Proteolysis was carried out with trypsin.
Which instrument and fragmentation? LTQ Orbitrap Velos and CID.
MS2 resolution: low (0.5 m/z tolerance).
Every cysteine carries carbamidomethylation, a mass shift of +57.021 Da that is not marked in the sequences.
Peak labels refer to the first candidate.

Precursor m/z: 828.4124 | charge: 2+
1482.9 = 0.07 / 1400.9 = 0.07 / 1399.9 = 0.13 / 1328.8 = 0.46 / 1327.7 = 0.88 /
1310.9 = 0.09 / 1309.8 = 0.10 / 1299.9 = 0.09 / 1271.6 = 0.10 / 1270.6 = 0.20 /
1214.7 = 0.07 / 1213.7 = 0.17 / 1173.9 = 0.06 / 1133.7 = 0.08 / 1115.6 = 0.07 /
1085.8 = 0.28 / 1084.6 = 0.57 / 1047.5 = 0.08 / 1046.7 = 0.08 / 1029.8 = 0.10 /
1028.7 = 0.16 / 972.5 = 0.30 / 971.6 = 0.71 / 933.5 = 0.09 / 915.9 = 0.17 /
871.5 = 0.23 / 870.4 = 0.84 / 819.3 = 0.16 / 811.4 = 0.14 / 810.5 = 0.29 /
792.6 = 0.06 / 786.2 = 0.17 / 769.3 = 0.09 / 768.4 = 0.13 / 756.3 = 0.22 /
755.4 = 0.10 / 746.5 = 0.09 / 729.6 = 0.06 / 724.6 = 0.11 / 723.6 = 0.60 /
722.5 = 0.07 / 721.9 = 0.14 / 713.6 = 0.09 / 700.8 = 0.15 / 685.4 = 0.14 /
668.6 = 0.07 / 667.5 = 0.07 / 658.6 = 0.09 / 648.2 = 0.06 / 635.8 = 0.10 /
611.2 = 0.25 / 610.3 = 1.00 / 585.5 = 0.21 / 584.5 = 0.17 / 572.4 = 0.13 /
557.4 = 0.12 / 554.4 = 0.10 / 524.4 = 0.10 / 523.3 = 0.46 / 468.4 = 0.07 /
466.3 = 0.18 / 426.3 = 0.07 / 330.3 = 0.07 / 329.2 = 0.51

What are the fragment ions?
329.2: y3, 466.3: y4, 523.3: y5, 610.3: y6, 723.6: y7, 870.4: y8, 971.6: y9, 1084.6: y10, 1213.7: y11, 1270.6: y12, 635.8: y12^2+, 700.8: y13^2+, 572.4: b6, 685.4: b7, 786.2: b8, 933.5: b9, 1327.7: b13, 755.4: y14-H2O^2+, 426.3: b5-NH3, 554.4: b6-H2O, 667.5: b7-H2O, 768.4: b8-H2O, 1115.6: b11-H2O, 819.3: parent-H2O^2+, 524.4: y5 13C, 611.2: y6 13C, 724.6: y7 13C, 769.3: b8-H2O 13C, 871.5: y8 13C, 972.5: y9 13C, 1085.8: y10 13C, 1214.7: y11 13C, 1271.6: y12 13C, 1328.8: b13 13C

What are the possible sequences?
GAQEGELTFISGHPGR
Chance of being right: 0.99
Other contenders: none